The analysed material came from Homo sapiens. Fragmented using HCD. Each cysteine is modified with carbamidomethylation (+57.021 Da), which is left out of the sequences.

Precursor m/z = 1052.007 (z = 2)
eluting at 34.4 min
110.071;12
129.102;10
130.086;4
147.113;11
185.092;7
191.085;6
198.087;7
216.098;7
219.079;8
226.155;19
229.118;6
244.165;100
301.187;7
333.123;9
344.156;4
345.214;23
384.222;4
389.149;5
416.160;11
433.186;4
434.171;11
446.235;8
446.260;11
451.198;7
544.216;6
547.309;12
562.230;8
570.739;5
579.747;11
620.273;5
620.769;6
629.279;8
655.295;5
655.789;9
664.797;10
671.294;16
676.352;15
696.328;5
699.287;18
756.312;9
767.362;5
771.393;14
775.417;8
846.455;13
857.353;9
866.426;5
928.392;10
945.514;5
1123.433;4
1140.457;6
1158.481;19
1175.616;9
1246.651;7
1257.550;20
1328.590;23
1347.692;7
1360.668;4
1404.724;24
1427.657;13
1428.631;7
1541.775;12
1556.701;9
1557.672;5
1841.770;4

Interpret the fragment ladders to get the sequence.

Precursor neutral mass is 2101.999 Da (m/z 1052.007, charge state 2+).

y fragments, read from the C-terminus, starting with one water and one proton (19.018):
y1 147.113: +128.095 = K
y2 244.165: +97.052 = P
y3 345.214: +101.049 = T
y4 446.260: +101.046 = T
y5 547.309: +101.049 = T
y6 676.352: +129.043 = E
y7 775.417: +99.065 = V
y8 846.455: +71.038 = A
y9 945.514: +99.059 = V
y11 1175.616: +230.102 = possibly E + T, or M + V (order not shown)
y12 1246.651: +71.035 = A
y13 1347.692: +101.041 = T
y14 1404.724: +57.032 = G
y15 1541.775: +137.051 = H
Remainder from the last y ion to MH+: 561.23 = a gap of unknown composition

b-ion series, N-terminus onward, starting at 1.007 (a proton):
b2 219.079: +218.072 = possibly A + M(+15.99), or M + S (order not shown)
b3 333.123: +114.044 = N
b4 434.171: +101.048 = T
b5 562.230: +128.059 = Q
b6 699.287: +137.057 = H
b7 756.312: +57.025 = G
b8 857.353: +101.041 = T
b9 928.392: +71.039 = A
b11 1158.481: +230.089 = possibly E + T, or M + V (order not shown)
b12 1257.550: +99.069 = V
b13 1328.590: +71.040 = A
b14 1427.657: +99.067 = V
b15 1556.701: +129.044 = E

From these steps alone: (218.072 Da)NTQHGTA(230.089 Da)VAVETTTPK.

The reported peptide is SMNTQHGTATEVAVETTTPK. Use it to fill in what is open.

218.072 Da is SM, whose residues add up to 218.073.
230.089 Da is TE, whose residues add up to 230.090.
Peptide mass: 2101.995 Da (calculated).

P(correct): 99%
Fragment matches: {"immonium H": 110.071, "y1-H2O": 129.102, "y1-NH3": 130.086, "y1": 147.113, "a2": 191.085, "internal-NT-H2O": 198.087, "internal-NT": 216.098, "b2": 219.079, "y2-H2O": 226.155, "internal-EV": 229.118, "y2": 244.165, "b3": 333.123, "internal-NTQ": 344.156, "y3": 345.214, "b4-H2O": 416.160, "b4": 434.171, "y4": 446.260, "b5-H2O": 544.216, "y5": 547.309, "b5": 562.230, "b11-H2O²⁺": 570.739, "b11²⁺": 579.747, "b12-H2O²⁺": 620.273, "b12-NH3²⁺": 620.769, "b12²⁺": 629.279, "b13-H2O²⁺": 655.789, "b13²⁺": 664.797, "a6": 671.294, "y6": 676.352, "b6": 699.287, "b7": 756.312, "y15²⁺": 771.393, "y7": 775.417, "y8": 846.455, "b8": 857.353, "b9": 928.392, "y9": 945.514, "b11": 1158.481, "y11": 1175.616, "y12": 1246.651, "b12": 1257.550, "b13": 1328.590, "y13": 1347.692, "y14": 1404.724, "b14": 1427.657, "y15": 1541.775, "b15": 1556.701}